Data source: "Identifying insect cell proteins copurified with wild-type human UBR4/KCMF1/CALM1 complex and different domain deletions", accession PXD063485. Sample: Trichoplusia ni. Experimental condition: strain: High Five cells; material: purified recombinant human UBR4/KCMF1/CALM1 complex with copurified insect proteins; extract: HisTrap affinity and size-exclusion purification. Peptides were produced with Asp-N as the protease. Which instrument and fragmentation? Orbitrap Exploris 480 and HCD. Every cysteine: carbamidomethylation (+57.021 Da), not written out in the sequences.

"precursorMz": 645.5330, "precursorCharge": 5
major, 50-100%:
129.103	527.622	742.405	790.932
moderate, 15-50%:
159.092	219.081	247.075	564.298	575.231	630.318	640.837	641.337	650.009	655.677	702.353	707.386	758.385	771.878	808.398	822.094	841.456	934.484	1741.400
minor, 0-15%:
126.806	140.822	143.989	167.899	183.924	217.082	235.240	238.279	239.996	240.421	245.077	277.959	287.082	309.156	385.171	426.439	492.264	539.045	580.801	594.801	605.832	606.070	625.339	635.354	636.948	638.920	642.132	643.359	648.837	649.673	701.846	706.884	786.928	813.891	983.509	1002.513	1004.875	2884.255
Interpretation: DMVSRTPSKWAPGETPAQVRPKDNLRTEG 90%
Modifications: none; Error: +2.5 ppm; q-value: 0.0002; Protein's organism: Trichoplusia ni; Observed mass: 3222.629 Da
Peak assignments: 790.932 (y14^2) | 527.622 (y14^3) | 742.405 (y13^2) | 655.677 (y18^3) | 771.878 (b14^2) | 630.318 (b11^2) | 841.456 (y15^2) | 707.386 (y12^2 M+1) | 247.075 (b2) | 219.081 (a2) | 934.484 (y17^2) | 159.092 (immonium W) | 642.132 (prec-NH3^5) | 706.884 (y12^2) | 1002.513 (b9) | 813.891 (b15-NH3^2) | 385.171 (internal PGET) | 594.801 (b10^2)